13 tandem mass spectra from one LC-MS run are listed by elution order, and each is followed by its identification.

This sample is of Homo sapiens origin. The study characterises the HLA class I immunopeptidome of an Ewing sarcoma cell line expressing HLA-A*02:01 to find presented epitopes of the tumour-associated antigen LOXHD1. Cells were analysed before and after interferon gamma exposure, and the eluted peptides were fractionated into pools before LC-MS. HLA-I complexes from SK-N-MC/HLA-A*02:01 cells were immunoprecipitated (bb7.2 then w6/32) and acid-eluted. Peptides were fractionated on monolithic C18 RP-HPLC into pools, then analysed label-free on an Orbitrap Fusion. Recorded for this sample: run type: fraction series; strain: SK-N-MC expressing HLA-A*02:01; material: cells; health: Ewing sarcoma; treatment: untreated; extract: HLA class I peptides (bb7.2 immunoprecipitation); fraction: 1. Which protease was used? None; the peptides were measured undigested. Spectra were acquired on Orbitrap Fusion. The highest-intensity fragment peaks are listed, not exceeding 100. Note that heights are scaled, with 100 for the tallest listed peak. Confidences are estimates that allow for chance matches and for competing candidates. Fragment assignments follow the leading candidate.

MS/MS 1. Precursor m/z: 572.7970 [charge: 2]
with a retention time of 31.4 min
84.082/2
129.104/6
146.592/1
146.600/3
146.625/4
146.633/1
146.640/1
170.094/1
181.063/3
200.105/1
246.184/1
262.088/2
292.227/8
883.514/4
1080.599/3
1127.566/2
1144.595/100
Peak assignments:
- 246.184: y2
- 883.514: y7
- 262.088: b2
- 84.082: K-NH3 immonium
Leading candidate: NM(+15.99)AQYFKKV
Est. probability: 0.90

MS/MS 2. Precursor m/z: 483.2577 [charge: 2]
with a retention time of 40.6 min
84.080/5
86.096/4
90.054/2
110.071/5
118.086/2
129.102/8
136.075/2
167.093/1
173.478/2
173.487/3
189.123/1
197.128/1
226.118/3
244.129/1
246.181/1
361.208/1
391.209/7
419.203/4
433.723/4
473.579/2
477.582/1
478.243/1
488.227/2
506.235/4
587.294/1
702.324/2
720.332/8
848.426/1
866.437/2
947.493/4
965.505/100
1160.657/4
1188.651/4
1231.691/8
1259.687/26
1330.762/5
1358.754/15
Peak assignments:
- 118.086: y1
- 246.181: y2
- 361.208: y3
- 419.203: b4
- 506.235: b5
- 720.332: b7
- 848.426: b8
- 488.227: b5-H2O
- 587.294: b6-H2O
- 702.324: b7-H2O
- 197.128: a2
- 391.209: a4
- 478.243: a5
- 965.505: parent
- 84.080: K-NH3 immonium
- 86.096: L/I immonium
- 110.071: H immonium
Leading candidate: (-17.03)-QLGHSVDKV
Est. probability: 0.90

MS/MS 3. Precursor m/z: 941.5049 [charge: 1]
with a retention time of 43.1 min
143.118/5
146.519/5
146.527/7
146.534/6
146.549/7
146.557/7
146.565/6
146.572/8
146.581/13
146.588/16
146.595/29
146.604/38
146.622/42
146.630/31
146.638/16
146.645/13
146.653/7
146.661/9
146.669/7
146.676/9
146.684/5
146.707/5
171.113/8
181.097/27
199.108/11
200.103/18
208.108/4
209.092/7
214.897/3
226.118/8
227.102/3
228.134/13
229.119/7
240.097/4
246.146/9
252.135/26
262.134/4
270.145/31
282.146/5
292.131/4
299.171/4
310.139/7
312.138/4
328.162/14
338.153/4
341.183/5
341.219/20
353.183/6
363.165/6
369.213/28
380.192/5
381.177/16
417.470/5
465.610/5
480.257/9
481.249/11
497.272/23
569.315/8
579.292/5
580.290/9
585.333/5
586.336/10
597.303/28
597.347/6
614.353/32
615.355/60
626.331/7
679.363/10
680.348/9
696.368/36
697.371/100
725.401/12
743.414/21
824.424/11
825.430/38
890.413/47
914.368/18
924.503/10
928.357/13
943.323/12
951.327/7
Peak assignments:
- 246.146: y2
- 614.353: y6
- 200.103: b2
- 328.162: b3
- 597.303: b6
- 696.368: b7
- 824.424: b8
- 228.134: y2-H2O
- 579.292: b6-H2O
Leading candidate: AQQPTAVQV
Est. probability: 0.90

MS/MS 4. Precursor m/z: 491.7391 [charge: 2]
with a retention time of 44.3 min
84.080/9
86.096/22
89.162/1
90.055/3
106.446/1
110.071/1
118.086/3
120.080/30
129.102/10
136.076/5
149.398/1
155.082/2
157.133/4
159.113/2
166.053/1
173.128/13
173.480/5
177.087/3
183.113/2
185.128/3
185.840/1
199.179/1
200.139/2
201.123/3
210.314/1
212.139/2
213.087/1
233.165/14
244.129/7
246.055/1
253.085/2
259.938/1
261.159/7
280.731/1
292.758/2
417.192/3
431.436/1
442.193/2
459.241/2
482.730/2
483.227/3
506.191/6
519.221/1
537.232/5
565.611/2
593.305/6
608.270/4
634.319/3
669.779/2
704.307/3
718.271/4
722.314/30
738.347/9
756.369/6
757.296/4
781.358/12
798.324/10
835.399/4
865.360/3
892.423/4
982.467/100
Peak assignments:
- 90.055: y1
- 177.087: y2
- 537.232: y5
- 608.270: y6
- 722.314: y7
- 835.399: y8
- 261.159: b2
- 519.221: y5-H2O
- 704.307: y7-H2O
- 233.165: a2
- 482.730: parent-H2O++
- 483.227: parent-NH3++
- 982.467: parent
- 417.192: internal NAKC
- 84.080: K-NH3 immonium
- 86.096: L/I immonium
- 120.080: F immonium
Leading candidate: FLNAKCESA
Est. probability: 0.99
Probably co-isolated: SLM(+15.99)KDFPGA [z=2] - b2 201.123, y3 244.129, y6 634.319, b6 738.347, y7 781.358, b8 892.423

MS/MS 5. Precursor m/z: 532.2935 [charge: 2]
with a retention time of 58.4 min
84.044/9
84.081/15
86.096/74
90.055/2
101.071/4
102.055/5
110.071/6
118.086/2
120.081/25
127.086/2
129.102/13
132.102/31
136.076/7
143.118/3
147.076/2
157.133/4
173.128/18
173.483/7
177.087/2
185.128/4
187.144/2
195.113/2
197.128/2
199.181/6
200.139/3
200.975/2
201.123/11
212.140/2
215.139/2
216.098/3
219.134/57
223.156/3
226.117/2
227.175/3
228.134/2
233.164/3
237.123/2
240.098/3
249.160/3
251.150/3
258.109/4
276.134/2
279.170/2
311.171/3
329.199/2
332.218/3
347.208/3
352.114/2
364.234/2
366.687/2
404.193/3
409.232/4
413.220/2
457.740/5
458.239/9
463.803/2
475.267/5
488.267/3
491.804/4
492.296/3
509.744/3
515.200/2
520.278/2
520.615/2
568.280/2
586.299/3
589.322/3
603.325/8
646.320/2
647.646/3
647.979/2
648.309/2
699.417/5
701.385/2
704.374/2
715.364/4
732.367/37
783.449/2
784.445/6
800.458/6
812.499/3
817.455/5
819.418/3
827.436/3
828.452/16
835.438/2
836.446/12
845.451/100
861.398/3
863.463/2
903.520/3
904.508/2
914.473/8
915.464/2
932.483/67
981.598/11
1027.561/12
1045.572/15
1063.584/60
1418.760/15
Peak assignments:
- 132.102: y1
- 219.134: y2
- 332.218: y3
- 589.322: y5
- 200.139: b2
- 347.208: b3
- 475.267: b4
- 603.325: b5
- 732.367: b6
- 366.687: b6++
- 845.451: b7
- 932.483: b8
- 201.123: y2-H2O
- 329.199: b3-H2O
- 458.239: b4-NH3
- 586.299: b5-NH3
- 827.436: b7-H2O
- 914.473: b8-H2O
- 915.464: b8-NH3
- 457.740: b8-H2O++
- 704.374: a6
- 817.455: a7
- 1063.584: parent
- 240.098: internal QE-H2O
- 258.109: internal QE
- 276.134: internal FQ
- 404.193: internal FQQ
- 84.044: E-H2O immonium
- 84.081: K-NH3 immonium
- 86.096: L/I immonium
- 101.071: Q immonium
- 102.055: E immonium
- 120.081: F immonium
Leading candidate: KAFQQEISL
Est. probability: 0.99

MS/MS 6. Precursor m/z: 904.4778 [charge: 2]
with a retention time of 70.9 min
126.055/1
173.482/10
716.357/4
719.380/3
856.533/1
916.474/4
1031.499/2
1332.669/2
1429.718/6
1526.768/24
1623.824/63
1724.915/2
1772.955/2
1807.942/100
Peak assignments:
- 716.357: y6
- 916.474: y8
- 1031.499: y9
- 1332.669: y12
- 1429.718: y13
- 1526.768: y14
- 1623.824: y15
- 1807.942: parent
Leading candidate: ALPPPTSLDTVPSRDEL
Est. probability: 0.90

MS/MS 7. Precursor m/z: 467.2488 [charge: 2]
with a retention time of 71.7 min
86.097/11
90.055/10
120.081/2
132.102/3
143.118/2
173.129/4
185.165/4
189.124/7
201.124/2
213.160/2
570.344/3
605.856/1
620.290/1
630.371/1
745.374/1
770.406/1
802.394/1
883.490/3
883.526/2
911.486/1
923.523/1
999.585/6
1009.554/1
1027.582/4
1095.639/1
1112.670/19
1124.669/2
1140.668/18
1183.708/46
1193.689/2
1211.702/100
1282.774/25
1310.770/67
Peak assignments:
- 132.102: y1
- 189.124: y2
- 620.290: y7
- 201.124: b2
- 745.374: b8
- 802.394: b9
- 173.129: a2
- 86.097: L/I immonium
Leading candidate: SLISSAGEGL
Est. probability: 0.90

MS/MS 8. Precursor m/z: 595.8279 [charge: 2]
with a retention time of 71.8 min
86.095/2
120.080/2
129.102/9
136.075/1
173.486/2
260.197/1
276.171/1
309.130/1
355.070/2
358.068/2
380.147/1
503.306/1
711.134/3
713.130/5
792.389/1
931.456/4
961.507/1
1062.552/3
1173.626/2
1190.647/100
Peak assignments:
- 260.197: y2
- 961.507: y7
- 1062.552: y8
- 931.456: b7
- 1190.647: parent
- 86.095: L/I immonium
- 120.080: F immonium
- 136.075: Y immonium
Leading candidate: KTYDYLFKL
Est. probability: 0.90

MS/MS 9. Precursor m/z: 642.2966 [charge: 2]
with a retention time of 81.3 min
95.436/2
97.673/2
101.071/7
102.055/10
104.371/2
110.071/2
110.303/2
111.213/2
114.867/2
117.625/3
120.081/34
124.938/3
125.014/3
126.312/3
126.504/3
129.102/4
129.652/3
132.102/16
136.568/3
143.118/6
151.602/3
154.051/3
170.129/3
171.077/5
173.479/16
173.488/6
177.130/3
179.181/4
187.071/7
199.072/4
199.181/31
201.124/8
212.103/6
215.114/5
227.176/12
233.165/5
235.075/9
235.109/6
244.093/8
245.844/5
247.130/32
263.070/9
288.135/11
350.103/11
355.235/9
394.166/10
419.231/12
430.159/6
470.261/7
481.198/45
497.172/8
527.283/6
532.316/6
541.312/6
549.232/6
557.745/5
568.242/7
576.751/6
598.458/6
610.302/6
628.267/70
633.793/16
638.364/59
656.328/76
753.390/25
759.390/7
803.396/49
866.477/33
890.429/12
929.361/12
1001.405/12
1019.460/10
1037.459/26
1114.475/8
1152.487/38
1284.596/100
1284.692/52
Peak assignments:
- 132.102: y1
- 247.130: y2
- 394.166: y3
- 481.198: y4
- 628.267: y5
- 929.361: y8
- 227.176: b2
- 355.235: b3
- 470.261: b4
- 527.283: b5
- 656.328: b6
- 803.396: b7
- 890.429: b8
- 1037.459: b9
- 1152.487: b10
- 1019.460: b9-H2O
- 199.181: a2
- 610.302: parent-CH4SO++
- 187.071: internal GE
- 235.075: internal SM(+15.99)
- 235.109: internal FS
- 244.093: internal QD
- 263.070: internal M(+15.99)D
- 350.103: internal SM(+15.99)D
- 430.159: internal QDGE
- 497.172: internal FSM(+15.99)D
- 101.071: Q immonium
- 102.055: E immonium
- 120.081: F immonium
Leading candidate: LLQDGEFSM(+15.99)DL
Est. probability: 0.99

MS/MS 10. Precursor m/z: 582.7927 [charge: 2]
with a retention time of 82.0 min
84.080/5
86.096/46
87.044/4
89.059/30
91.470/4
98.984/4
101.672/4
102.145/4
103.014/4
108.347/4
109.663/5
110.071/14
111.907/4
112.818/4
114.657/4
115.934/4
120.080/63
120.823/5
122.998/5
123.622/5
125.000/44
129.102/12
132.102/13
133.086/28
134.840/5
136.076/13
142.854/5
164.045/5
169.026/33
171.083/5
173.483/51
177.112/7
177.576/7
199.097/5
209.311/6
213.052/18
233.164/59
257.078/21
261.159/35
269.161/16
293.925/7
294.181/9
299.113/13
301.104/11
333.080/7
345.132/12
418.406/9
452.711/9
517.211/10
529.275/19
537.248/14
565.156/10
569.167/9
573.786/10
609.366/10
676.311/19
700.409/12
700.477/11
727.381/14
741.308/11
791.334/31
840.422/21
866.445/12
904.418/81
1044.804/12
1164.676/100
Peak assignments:
- 132.102: y1
- 269.161: y2
- 529.275: y4
- 676.311: y5
- 791.334: y6
- 904.418: y7
- 452.711: y7++
- 261.159: b2
- 840.422: y7-CH4SO
- 233.164: a2
- 573.786: parent-H2O++
- 86.096: L/I immonium
- 110.071: H immonium
- 120.080: F immonium
- 136.076: Y immonium
Leading candidate: FLLDM(+15.99)PYHI
Est. probability: 0.99

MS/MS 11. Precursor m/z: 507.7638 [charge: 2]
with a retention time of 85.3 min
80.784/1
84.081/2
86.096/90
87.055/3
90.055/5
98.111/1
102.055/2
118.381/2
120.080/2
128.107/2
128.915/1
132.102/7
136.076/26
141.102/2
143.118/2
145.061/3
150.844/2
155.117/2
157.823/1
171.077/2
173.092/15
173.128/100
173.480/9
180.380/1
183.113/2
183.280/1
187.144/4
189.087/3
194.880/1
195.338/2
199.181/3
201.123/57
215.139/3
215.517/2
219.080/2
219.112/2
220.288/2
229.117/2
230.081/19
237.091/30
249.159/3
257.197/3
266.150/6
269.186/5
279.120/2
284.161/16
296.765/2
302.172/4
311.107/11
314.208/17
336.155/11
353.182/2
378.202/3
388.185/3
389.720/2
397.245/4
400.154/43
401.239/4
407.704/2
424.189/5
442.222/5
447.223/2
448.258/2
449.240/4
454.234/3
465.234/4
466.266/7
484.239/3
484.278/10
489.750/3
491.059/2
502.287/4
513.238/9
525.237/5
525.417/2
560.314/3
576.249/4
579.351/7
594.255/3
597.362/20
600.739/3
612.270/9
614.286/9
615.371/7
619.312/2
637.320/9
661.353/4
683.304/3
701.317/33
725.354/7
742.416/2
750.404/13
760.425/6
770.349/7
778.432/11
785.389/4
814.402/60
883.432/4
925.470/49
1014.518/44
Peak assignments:
- 90.055: y1
- 237.091: y2
- 400.154: y3
- 513.238: y4
- 614.286: y5
- 701.317: y6
- 814.402: y7
- 201.123: b2
- 314.208: b3
- 401.239: b4
- 502.287: b5
- 615.371: b6
- 778.432: b7
- 925.470: b8
- 173.092: y2-CH4SO
- 219.080: y2-H2O
- 336.155: y3-CH4SO
- 449.240: y4-CH4SO
- 637.320: y6-CH4SO
- 683.304: y6-H2O
- 750.404: y7-CH4SO
- 183.113: b2-H2O
- 484.278: b5-H2O
- 597.362: b6-H2O
- 760.425: b7-H2O
- 173.128: a2
- 1014.518: parent
- 171.077: internal ST-H2O
- 187.144: internal TI-CO
- 189.087: internal ST
- 215.139: internal TI
- 284.161: internal IST-H2O
- 302.172: internal IST
- 311.107: internal YM(+15.99)
- 378.202: internal TIY
- 424.189: internal IYM(+15.99)
- 465.234: internal STIY
- 525.237: internal TIYM(+15.99)
- 86.096: L/I immonium
- 136.076: Y immonium
Leading candidate: SLISTIYM(+15.99)A
Est. probability: 0.99

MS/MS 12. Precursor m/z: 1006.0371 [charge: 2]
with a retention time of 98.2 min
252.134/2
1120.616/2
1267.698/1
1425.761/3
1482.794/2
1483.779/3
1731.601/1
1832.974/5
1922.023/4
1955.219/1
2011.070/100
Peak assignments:
- 1120.616: b11
- 1267.698: b12
- 1425.761: b14
- 1482.794: b15
- 1922.023: b20
- 1832.974: b19-H2O
- 2011.070: parent
Leading candidate: LLGAHPSPLSFFSAGPATVAA
Est. probability: 0.90

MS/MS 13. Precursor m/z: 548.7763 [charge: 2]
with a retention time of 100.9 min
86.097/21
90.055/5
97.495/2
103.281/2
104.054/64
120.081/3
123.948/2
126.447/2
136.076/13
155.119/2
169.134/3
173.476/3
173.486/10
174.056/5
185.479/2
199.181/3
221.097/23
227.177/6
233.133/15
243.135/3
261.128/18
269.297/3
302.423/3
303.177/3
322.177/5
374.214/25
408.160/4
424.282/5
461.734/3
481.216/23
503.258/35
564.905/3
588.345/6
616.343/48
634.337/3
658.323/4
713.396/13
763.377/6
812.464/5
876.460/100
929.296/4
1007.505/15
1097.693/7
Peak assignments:
- 90.055: y1
- 221.097: y2
- 481.216: y4
- 261.128: b2
- 374.214: b3
- 503.258: b4
- 616.343: b5
- 713.396: b6
- 876.460: b7
- 1007.505: b8
- 812.464: b7-CH4SO
- 233.133: a2
- 588.345: a5
- 199.181: internal LL-CO
- 227.177: internal LL
- 243.135: internal LE
- 86.097: L/I immonium
- 104.054: M immonium
- 136.076: Y immonium
Leading candidate: M(+15.99)LLEIPYMA
Est. probability: 0.99